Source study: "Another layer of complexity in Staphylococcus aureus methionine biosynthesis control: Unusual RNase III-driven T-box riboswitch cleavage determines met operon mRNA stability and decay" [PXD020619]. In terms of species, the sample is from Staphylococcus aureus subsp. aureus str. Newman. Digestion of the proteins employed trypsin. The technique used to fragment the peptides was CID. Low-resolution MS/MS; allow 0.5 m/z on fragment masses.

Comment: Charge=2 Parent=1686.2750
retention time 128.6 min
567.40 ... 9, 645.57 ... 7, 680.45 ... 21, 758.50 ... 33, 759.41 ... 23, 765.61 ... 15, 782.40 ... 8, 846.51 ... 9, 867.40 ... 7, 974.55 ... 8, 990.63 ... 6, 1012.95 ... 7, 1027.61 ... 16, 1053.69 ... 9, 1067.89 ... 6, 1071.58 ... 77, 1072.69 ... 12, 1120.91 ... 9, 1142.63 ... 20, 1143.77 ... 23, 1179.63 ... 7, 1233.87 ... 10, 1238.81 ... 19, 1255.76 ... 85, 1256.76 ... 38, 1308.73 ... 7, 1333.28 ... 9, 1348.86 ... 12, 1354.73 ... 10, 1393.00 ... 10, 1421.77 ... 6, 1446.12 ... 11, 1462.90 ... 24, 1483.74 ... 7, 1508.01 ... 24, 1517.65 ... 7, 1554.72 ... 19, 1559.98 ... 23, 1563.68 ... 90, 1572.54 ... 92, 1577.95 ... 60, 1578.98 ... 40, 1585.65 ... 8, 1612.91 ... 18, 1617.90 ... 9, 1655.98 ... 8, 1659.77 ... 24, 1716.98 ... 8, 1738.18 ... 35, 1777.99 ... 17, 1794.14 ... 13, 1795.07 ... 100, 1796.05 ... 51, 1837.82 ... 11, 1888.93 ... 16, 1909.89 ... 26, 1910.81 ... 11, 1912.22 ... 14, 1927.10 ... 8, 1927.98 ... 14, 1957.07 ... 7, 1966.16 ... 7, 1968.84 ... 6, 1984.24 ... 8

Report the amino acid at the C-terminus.
Arginine, i.e. R.

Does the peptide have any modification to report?
Yes, this peptide carries a heavy SILAC label on K4, carbamidomethylation on C29 and a heavy SILAC label on R30.

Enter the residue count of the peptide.
30 residues long.

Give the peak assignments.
{"645.57": "y5", "758.50": "y6", "974.55": "y8", "1071.58": "y9", "1142.63": "y10", "1255.76": "y11", "1517.65": "y13", "1795.07": "y16", "1909.89": "y17", "1012.95": "y18 2+", "1508.01": "y27 2+", "1572.54": "y28 2+", "680.45": "b6", "1233.87": "b11", "1462.90": "b13", "1577.95": "b14", "846.51": "b16 2+", "1393.00": "b26 2+", "1053.69": "y9-H2O", "1777.99": "y16-NH3", "1559.98": "b14-H2O", "1617.90": "b15-NH3", "1238.81": "y11-NH3 or y22-H2O 2+", "1072.69": "y9 M+1", "1256.76": "y11 M+1", "1578.98": "b14 M+1", "1796.05": "y16 M+1", "1910.81": "y17 M+1"}

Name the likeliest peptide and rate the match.
#1 LDEK[Label:13C(6)15N(2)]GEPTLELNDDGGYFDLAPTDLGENC[Carbamidomethyl]R[Label:13C(6)15N(4)], firm

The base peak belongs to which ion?
Ion: y16. m/z: 1795.07. Corresponds to the last 16 residues (GGYFDLAPTDLGENCR), charge 1+.

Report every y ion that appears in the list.
y5, y6, y8, y9, y10, y11, y13, y16, y17, y18, y27 and y28.

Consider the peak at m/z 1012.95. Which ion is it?
It is y18 2+ at m/z 1012.95: the last 18 residues (DDGGYFDLAPTDLGENCR), charge 2+.

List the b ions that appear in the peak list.
b6, b11, b13, b14, b16 and b26.